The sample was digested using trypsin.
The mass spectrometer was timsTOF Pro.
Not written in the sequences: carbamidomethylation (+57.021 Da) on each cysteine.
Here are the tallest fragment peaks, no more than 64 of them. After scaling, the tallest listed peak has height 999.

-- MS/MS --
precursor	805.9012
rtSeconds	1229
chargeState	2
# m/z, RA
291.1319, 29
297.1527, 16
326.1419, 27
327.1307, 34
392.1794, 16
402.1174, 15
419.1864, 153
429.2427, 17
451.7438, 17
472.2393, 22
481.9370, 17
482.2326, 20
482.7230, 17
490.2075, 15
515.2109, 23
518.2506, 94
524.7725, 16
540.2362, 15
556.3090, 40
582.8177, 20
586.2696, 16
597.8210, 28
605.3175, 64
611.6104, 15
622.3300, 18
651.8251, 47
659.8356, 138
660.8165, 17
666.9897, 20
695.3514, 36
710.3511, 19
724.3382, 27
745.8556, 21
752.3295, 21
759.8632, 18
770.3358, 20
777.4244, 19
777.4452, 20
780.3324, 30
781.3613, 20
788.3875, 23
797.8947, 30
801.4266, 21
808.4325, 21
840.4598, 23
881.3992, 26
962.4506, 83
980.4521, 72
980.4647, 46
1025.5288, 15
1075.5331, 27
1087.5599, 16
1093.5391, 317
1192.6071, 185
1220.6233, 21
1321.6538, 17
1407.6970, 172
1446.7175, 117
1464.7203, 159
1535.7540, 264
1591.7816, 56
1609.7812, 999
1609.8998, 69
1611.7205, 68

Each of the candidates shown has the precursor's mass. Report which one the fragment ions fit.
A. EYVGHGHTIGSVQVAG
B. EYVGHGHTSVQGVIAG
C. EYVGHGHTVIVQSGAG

(C)

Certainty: confident, 99%
Interpreted peaks: {"y4": 291.1319, "b3": 392.1794, "y5": 419.1864, "y6": 518.2506, "b5": 586.2696, "b12-H2O(2+)": 651.8251, "y14(2+)": 659.8356, "b13-H2O(2+)": 695.3514, "b14-NH3(2+)": 724.3382, "b15-NH3(2+)": 759.8632, "b7": 780.3324, "b8": 881.3992, "b9-H2O": 962.4506, "b9": 980.4647, "y11": 1025.5288, "b10-H2O": 1075.5331, "b10": 1093.5391, "b11": 1192.6071, "b13": 1407.6970, "b14-H2O": 1446.7175, "b14": 1464.7203, "b15": 1535.7540}